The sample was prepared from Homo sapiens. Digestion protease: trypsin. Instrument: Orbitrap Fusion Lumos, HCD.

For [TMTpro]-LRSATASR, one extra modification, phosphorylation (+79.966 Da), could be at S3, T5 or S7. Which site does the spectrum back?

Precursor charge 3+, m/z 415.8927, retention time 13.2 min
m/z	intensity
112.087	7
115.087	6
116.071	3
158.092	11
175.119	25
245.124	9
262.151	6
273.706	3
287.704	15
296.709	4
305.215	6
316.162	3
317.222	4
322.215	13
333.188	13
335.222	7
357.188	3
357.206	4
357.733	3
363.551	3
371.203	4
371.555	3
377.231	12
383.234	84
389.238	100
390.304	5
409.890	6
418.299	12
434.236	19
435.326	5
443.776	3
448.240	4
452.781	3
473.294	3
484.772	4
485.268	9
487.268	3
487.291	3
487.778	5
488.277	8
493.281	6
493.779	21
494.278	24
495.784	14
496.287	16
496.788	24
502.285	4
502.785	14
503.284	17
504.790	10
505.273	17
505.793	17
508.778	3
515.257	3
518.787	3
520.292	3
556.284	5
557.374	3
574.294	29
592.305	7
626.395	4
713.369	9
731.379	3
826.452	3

Position of the modification: S3. Written out: [TMTpro]-LRS[Phospho]ATASR. The signal assigned to b3^2 at 371.203, y4 at 434.236 and y5 at 505.273 is compatible with S3 and not with T5. Ion(s) y3 at 333.188, y4 at 434.236 and y5 at 505.273: match for S3, no match for S7.

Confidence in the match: 99%
Labelled peaks: 383.23 precursor-98^3, 574.29 y6-98, 175.12 y1, 434.24 y4, 505.27 y5, 287.70 b2^2, 322.22 b3-98^2, 333.19 y3, 418.30 b1, 158.09 y1-17, 245.12 y2-17, 112.09 Imm-R-17, 305.22 tag ion, 262.15 y2, 409.89 precursor-18^3, 390.30 a1, 371.20 b3^2, 448.24 b5-18^2, 443.78 b6-98^2, 316.16 y3-17, 487.29 b7-98^2, 557.37 b2-17, 357.73 b4-98^2